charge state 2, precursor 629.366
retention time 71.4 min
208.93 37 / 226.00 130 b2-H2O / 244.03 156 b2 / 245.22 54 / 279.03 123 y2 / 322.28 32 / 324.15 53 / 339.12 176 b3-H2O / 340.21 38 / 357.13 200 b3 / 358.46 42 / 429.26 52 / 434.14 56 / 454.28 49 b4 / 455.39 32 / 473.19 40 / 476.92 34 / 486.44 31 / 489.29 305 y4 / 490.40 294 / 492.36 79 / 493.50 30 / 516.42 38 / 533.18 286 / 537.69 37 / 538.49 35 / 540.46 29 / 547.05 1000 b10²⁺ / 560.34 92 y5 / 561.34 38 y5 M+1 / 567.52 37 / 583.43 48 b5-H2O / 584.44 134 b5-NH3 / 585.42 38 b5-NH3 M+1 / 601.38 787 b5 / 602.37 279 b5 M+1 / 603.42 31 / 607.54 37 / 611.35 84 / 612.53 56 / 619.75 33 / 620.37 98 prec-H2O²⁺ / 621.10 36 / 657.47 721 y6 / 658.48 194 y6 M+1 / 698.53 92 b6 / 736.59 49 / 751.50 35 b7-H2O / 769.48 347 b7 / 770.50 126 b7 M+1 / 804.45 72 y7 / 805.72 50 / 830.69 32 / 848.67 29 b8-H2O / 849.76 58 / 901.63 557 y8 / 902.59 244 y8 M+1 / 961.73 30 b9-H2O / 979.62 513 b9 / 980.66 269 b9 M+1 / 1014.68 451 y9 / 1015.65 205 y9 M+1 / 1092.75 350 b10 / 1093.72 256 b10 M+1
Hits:
* DKLPFPAPIIF 0.99
Formula: C64H96N12O14
Calculated monoisotopic mass: 1256.7169 Da
Share of listed intensity explained: 82%
Backbone bonds with an ion: 8 of 10
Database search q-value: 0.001
Protein: Histone-lysine N-methyltransferase E(z) (E(z), P42124)
Neutral mass: 1256.717 Da
Specificity: one end was not made by the enzyme
Order not fixed by the main ion series: D1-K2, P8-I9

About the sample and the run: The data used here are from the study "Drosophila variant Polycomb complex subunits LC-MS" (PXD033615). In terms of species, the sample is from Drosophila melanogaster. Sample conditions: material: embryo nuclear extract; time: 12 to 24 h embryos; treatment: bait Jarid2; genotype: BioTAP-tagged transgenic line; method: BioTAP-XL affinity purification. Peptides were generated by digestion with trypsin. Fragmentation: CID. Fragments were measured at unit resolution, so match them within 0.5 m/z.